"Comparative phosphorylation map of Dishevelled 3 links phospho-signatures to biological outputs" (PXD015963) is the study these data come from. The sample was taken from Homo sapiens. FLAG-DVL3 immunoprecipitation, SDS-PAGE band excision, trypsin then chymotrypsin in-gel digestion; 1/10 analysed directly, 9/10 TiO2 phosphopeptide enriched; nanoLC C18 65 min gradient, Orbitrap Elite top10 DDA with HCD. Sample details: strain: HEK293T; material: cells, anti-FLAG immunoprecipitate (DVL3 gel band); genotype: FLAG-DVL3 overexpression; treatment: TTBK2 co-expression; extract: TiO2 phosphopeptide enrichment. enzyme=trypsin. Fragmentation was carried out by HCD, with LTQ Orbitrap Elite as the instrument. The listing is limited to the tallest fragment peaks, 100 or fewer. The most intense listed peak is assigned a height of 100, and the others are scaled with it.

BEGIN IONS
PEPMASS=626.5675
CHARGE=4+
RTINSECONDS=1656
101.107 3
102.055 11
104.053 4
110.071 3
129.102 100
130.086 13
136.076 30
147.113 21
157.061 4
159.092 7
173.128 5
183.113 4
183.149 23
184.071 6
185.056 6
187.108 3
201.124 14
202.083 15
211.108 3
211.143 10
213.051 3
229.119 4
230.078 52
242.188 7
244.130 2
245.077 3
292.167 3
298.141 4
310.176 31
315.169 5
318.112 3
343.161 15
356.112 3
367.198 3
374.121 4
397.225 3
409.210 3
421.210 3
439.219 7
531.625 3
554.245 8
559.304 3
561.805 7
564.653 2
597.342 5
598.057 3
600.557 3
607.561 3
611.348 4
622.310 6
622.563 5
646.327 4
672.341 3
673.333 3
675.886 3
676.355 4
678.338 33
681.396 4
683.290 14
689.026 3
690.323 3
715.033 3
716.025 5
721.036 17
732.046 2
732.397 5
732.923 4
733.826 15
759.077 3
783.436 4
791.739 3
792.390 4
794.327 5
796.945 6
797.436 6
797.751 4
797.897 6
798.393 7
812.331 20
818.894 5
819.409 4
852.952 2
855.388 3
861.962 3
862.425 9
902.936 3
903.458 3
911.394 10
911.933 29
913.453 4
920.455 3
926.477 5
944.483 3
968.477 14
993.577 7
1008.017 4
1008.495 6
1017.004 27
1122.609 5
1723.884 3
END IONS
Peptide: NDIKPIWQRPSKEVEEDEYK
Match confidence: 99%
Modified residues: none
Theoretical neutral mass: 2502.2391 Da
Error: +0.7 ppm
Cleavages seen: 14 of 19
Source protein: Endoplasmin (HSP90B1, P14625)
Observed mass: 2502.241 Da
Specificity: one end was not made by the enzyme
Peak labels: 101.107 = K immonium, 102.055 = E immonium, 129.102 = y1-H2O, 130.086 = y1-NH3, 136.076 = Y immonium, 147.113 = y1, 159.092 = W immonium, 183.149 = internal PI-CO, 201.124 = internal DI-CO, 202.083 = a2, 211.108 = y3-H2O++, 211.143 = internal PI, 213.051 = b2-NH3, 229.119 = internal DI, 230.078 = b2, 242.188 = internal IK, 245.077 = internal ED, 292.167 = y2-H2O, 310.176 = y2, 315.169 = a3, 343.161 = b3, 356.112 = internal EED-H2O, 374.121 = internal EED, 397.225 = internal PIW, 421.210 = y3-H2O, 439.219 = y3, 531.625 = b13+++, 554.245 = y4, 598.057 = y19++++, 622.310 = parent-NH3++++, 622.563 = parent-NH3++++ isotope, 678.338 = y16+++, 681.396 = b6, 683.290 = y5, 721.036 = y17+++, 794.327 = y6-H2O, 812.331 = y6, 818.894 = y13++, 902.936 = y14-H2O++, 911.394 = y7, 911.933 = y14++, 968.477 = y15++, 1008.495 = y16-NH3++, 1017.004 = y16++